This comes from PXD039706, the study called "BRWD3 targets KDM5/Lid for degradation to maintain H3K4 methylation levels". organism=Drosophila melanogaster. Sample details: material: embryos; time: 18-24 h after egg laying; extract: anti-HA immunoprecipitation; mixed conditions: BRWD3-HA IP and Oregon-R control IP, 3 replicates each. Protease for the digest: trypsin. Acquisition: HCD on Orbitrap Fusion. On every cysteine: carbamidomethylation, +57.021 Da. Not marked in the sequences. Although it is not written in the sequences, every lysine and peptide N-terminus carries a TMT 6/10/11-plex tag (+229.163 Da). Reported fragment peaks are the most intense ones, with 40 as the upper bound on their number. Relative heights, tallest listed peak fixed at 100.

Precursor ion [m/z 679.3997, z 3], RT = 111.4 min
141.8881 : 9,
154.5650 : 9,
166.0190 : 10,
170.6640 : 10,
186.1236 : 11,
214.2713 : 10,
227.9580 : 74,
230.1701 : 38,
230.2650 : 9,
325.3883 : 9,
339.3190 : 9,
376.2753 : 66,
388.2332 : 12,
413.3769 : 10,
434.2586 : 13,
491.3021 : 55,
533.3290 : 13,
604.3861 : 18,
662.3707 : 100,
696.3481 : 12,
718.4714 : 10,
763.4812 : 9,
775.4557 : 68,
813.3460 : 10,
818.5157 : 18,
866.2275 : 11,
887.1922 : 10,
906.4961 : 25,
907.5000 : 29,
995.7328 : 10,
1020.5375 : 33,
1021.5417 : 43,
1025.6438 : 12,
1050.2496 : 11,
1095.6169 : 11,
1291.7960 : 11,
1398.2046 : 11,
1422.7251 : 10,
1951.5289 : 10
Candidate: GFVELMNVVTLLDK
Match confidence: 0.99
Mods: only the fixed ones
Calculated monoisotopic mass: 2035.1793 Da
Error: -1.0 ppm
Bond coverage: 10 of 13
Protein match: Nuclear pore complex protein Nup160 homolog (Nup160, Q9VKJ3)
Neutral mass: 2035.177 Da
Residues whose order the peaks leave open: G1-F2, T10-L11
Peaks accounted for: 376.2753 (y_1), 491.3021 (y_2), 604.3861 (y_3), 818.5157 (y_5), 434.2586 (b_2), 533.3290 (b_3), 662.3707 (b_4), 775.4557 (b_5), 906.4961 (b_6), 1020.5375 (b_7), 230.1701 (whole tag), 907.5000 (b_6 isotope)